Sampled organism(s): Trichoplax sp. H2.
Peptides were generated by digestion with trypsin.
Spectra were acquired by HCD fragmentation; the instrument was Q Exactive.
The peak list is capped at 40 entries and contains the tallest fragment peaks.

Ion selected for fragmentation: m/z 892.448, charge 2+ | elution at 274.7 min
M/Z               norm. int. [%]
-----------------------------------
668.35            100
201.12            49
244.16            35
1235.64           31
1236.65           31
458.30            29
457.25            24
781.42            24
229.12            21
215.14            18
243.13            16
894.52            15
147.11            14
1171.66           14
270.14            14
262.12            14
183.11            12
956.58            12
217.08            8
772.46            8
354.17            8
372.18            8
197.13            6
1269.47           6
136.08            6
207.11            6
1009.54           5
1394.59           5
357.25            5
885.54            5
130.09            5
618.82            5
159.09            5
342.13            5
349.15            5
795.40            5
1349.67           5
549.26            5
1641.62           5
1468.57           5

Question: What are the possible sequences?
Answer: {"ISSFNPEDLLPNPQGR": "probable"}

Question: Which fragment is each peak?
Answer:
183.11 b2-18
201.12 b2
229.12 int. DL
262.12 int. FN
270.14 b3-18
342.13 int. PED
349.15 int. SFN
457.25 y4
549.26 b5
668.35 y6
781.42 y7
894.52 y8
1009.54 y9
1235.64 y11
1236.65 y11+i
1349.67 y12
Likely interfering peptide: EIELESQALSNLPTIK (2+, m/z 892.99): y1 147.11, b2 243.13, b3 372.18, y4 458.30, y7 772.46, y8 885.54, y9 956.58, y11 1171.66